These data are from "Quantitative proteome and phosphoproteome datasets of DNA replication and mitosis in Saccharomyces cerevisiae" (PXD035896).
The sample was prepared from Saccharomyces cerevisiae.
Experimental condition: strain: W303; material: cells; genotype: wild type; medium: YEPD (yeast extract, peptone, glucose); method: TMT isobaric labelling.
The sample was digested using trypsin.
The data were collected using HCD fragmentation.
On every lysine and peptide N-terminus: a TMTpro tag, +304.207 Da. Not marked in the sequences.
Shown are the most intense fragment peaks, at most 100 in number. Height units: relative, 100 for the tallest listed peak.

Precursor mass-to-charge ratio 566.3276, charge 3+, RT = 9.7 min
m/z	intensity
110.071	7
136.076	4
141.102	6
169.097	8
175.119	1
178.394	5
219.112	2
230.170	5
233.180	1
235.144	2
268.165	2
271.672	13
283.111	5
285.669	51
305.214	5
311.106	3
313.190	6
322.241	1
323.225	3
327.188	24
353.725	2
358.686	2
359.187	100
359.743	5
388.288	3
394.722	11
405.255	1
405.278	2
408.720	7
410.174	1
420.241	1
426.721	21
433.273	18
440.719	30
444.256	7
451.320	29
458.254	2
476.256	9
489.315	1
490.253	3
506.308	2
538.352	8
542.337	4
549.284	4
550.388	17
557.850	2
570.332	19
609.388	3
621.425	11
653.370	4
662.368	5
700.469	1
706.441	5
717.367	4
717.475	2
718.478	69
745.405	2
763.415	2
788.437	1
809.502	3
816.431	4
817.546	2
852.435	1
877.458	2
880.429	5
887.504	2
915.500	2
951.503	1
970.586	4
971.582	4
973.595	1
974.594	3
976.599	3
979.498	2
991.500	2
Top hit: QHM(+15.99)YVPAVK
Conf.: 99%
Also possible: none in contention
Mods: oxidation on M3 | Formula: C65[13C]14H127N15[15N]4O19S | Calculated mass: 1695.9627 Da | Share of listed intensity explained: 69% | Cleavages seen: 8 of 8 | From protein: Cell membrane protein YLR413W (YLR413W, Q06689) | Precursor neutral mass: 1695.961 Da | Order not shown by the fragments: none
Identified fragments: 110.071 = imm. H, 136.076 = imm. Y, 141.102 = internal-PA-CO, 169.097 = internal-PA, 268.165 = internal-VPA, 283.111 = internal-M(+15.99)Y-CO, 285.669 = b2++, 305.214 = tag ion, 311.106 = internal-M(+15.99)Y, 359.187 = b3++, 359.743 = y4++, 405.278 = a1, 410.174 = internal-M(+15.99)YV, 433.273 = b1, 440.719 = b4++, 451.320 = y1, 490.253 = b5++, 542.337 = a2, 550.388 = y2, 570.332 = b2, 621.425 = y3, 653.370 = b3-CH4SO, 700.469 = y4-H2O, 717.367 = b3, 718.478 = y4, 816.431 = b4-CH4SO, 817.546 = y5, 852.435 = a4, 880.429 = b4, 915.500 = b5-CH4SO, 951.503 = a5, 979.498 = b5